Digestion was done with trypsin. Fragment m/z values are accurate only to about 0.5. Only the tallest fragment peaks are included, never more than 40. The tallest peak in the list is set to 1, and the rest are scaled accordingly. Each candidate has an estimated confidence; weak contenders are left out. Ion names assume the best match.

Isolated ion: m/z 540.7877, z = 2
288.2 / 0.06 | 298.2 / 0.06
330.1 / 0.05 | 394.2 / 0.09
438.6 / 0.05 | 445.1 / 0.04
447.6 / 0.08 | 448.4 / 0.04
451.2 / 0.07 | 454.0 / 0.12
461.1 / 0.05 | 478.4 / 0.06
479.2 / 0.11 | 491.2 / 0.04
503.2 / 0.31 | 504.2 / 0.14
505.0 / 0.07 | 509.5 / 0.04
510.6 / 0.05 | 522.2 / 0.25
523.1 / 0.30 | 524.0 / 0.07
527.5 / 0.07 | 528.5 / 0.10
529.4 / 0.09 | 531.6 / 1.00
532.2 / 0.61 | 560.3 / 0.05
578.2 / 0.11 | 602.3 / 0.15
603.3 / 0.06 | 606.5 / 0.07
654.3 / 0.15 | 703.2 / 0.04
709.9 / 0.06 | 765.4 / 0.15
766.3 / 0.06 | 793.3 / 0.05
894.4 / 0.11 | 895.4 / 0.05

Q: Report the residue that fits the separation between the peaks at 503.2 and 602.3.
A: The gap is 99.1, which matches valine (V), residue mass 99.1.

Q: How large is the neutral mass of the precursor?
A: 1079.561 Da, calculated as (m/z − 1.00728) × 2.

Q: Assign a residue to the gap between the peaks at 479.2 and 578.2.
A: The two peaks differ by 99.0; this matches valine (V), residue mass 99.1.

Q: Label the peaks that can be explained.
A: 298.2 is b3-H2O, 451.2 is a4, 461.1 is b4-H2O, 479.2 is b4, 491.2 is y8^2, 503.2 is y4, 504.2 is y4 isotope, 531.6 is p-H2O^2, 560.3 is b5-H2O, 578.2 is b5, 602.3 is y5, 603.3 is y5 isotope, 765.4 is y6, 766.3 is y6 isotope, 793.3 is b7, 894.4 is y7, 895.4 is y7 isotope

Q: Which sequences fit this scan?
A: VSEYVSQLR
Match confidence: secure, 99%